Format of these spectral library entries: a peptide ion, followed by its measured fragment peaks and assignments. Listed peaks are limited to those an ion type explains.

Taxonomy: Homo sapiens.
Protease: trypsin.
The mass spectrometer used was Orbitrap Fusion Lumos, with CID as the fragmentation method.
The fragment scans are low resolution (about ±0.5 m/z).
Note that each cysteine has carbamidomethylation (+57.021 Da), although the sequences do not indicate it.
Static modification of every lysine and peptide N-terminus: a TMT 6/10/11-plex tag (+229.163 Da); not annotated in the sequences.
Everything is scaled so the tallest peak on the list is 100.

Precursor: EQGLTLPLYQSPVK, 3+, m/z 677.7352
376.35, 11 [y1]
475.55, 7 [y2]
484.64, 9 [b7^2+]
541.46, 10 [b8^2+]
572.45, 98 [y3]
573.48, 7 [y3 isotope]
580.97, 19 [y8^2+]
622.98, 25 [b9^2+]
659.51, 29 [y4]
660.37, 3 [y4 isotope]
721.44, 23 [b11-H2O^2+]
730.54, 100 [b11^2+]
758.51, 3 [b5]
769.62, 6 [y5-H2O]
787.56, 10 [y5]
871.60, 48 [b6]
872.67, 6 [b6 isotope]
1081.73, 12 [b8]
1160.80, 3 [y8]
1244.77, 7 [b9]
1372.84, 4 [b10]
Probability: 0.99

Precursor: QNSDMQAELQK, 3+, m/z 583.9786
252.79, 2 [y2^2+]
309.39, 8 [y3^2+]
373.86, 3 [y4^2+]
376.36, 56 [y1]
377.29, 2 [y1 isotope]
403.24, 6 [b5^2+]
409.35, 4 [y5^2+]
458.45, 2 [b6-H2O^2+]
467.39, 14 [b6^2+]
472.37, 1 [b2]
473.38, 2 [y6^2+]
486.38, 3 [y2-H2O]
487.38, 6 [y2-NH3]
502.96, 55 [b7^2+]
504.40, 86 [y2]
505.39, 4 [y2 isotope]
567.42, 100 [b8^2+]
600.54, 3 [y3-NH3]
617.51, 25 [y3]
618.48, 2 [y3 isotope]
623.97, 87 [b9^2+]
674.38, 7 [b4]
687.96, 8 [b10^2+ or y10-H2O^2+]
729.49, 2 [y4-NH3]
746.55, 9 [y4]
805.42, 9 [b5]
817.56, 4 [y5]
933.51, 19 [b6]
934.51, 2 [b6 isotope]
1004.54, 9 [b7]
1005.51, 1 [b7 isotope]
1133.58, 17 [b8]
1134.56, 2 [b8 isotope]
1246.62, 2 [b9]
Probability: 0.99

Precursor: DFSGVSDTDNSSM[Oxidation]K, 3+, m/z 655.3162
305.74, 9 [y3^2+]
349.29, 9 [y4^2+]
376.35, 54 [y1]
406.28, 11 [y5^2+]
510.83, 8 [b8-H2O^2+]
519.86, 35 [b8^2+]
523.39, 52 [y2]
568.36, 11 [b9-H2O^2+]
571.75, 9 [y8^2+]
577.38, 7 [b9^2+]
579.32, 6 [b3]
610.44, 68 [y3]
611.51, 9 [y3 isotope]
615.26, 15 [y9^2+]
634.19, 62 [b10^2+]
636.38, 14 [b4]
668.93, 28 [b11-H2O^2+]
677.91, 100 [b11^2+]
697.43, 27 [y4]
712.51, 33 [b12-H2O^2+]
721.43, 6 [b12^2+]
735.46, 65 [b5]
736.48, 7 [b5 isotope]
785.85, 20 [b13-H2O^2+]
811.48, 18 [y5]
822.48, 25 [b6]
926.52, 10 [y6]
937.51, 22 [b7]
1038.55, 15 [b8]
1153.61, 22 [b9]
1267.63, 18 [b10]
1354.69, 7 [b11]
Probability: 0.99

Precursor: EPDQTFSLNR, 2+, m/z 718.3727
331.25, 18 [a1]
359.29, 41 [b1]
489.36, 4 [y4]
571.36, 75 [b3]
636.42, 5 [y5]
699.39, 8 [b4]
709.72, 42 [parent-H2O^2+]
737.49, 5 [y6]
782.41, 3 [b5-H2O]
800.49, 7 [b5]
847.55, 6 [y7-H2O]
848.51, 9 [y7-NH3]
865.54, 81 [y7]
866.61, 2 [y7 isotope]
947.50, 10 [b6]
980.50, 2 [y8]
1016.59, 5 [b7-H2O]
1034.61, 7 [b7]
1060.55, 4 [y9-NH3]
1077.62, 100 [y9]
1078.57, 5 [y9 isotope]
1129.62, 3 [b8-H2O]
1147.73, 6 [b8]
1261.72, 11 [b9]
Probability: 0.99